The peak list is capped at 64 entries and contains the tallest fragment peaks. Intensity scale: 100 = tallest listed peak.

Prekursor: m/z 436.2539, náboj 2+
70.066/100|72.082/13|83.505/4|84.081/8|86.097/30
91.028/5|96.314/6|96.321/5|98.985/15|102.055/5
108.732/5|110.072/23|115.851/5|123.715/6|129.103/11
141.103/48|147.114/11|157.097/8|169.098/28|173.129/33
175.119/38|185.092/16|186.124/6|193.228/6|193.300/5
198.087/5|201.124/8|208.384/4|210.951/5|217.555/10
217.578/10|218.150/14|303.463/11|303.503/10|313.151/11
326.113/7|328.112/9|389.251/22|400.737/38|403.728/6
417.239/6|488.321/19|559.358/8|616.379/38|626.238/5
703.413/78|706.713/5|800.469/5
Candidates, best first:
1. APSGAVTIR [high, 99%]
Elemental formula: C37H66N12O12 | Calculated mass: 870.4923 Da | Precursor mass error: +1.1 ppm | Explained intensity: 70% | Backbone bonds with an ion: 7 of 8 | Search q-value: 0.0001 | Organism: Drosophila melanogaster | Measured neutral mass: 870.493 Da | Order not fixed by the main ion series: T7-I8
Explained peaks: 70.066 [imm P], 72.082 [imm V], 86.097 [imm L/I], 141.103 [a2], 157.097 [PS-28 internal], 169.098 [b2], 173.129 [VT-28 internal], 175.119 [y1], 185.092 [PS internal], 201.124 [VT internal], 313.151 [b4], 389.251 [y3], 400.737 [y8(2+)], 488.321 [y4], 559.358 [y5], 616.379 [y6], 703.413 [y7], 800.469 [y8]

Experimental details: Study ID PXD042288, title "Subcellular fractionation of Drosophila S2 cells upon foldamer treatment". Taxonomy: Drosophila melanogaster. The digesting enzyme was trypsin. The peptide ions were fragmented by HCD; the mass spectrometer was Q Exactive HF.